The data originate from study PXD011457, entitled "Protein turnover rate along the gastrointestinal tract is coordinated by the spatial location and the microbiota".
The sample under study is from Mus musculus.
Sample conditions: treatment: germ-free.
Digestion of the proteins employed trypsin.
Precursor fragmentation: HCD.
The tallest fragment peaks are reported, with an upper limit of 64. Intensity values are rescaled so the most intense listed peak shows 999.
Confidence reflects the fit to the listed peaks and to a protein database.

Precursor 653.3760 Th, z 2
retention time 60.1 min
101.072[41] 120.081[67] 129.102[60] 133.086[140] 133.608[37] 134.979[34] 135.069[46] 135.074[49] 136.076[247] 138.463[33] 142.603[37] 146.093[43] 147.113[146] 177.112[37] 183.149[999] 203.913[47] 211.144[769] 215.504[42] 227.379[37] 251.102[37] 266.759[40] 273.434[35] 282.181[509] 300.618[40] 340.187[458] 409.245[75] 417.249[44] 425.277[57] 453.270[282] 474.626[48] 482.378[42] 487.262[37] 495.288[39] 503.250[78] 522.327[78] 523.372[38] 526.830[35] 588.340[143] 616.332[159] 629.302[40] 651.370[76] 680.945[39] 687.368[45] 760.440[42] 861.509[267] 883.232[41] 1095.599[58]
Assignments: 147.113 (y1 +K), 409.245 (y3 +YV), 522.327 (y4 +I), 651.370 (y5 +E), 861.509 (y7 +PL), 211.144 (b2 +PL), 282.181 (b3 +A), 129.102 (y1-H2O), 183.149 (a2), 340.187 (PLE internal), 453.270 (PLEI internal), 503.250 (YPLE internal), 616.332 (PLEIY internal), 136.076 (immonium Y)
Proposed peptide: PLAYPLEIYVK
Confidence in the match: almost certain, 99%
Mods: none
Monoisotopic mass: 1304.7380 Da
Intensity explained: 73%
Cleavages seen: 7 of 10
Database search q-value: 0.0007
Source protein: Cadherin-17 (Cdh17, Q9R100)
Position in protein: 318-328
Organism: Mus musculus
Observed mass: 1304.737 Da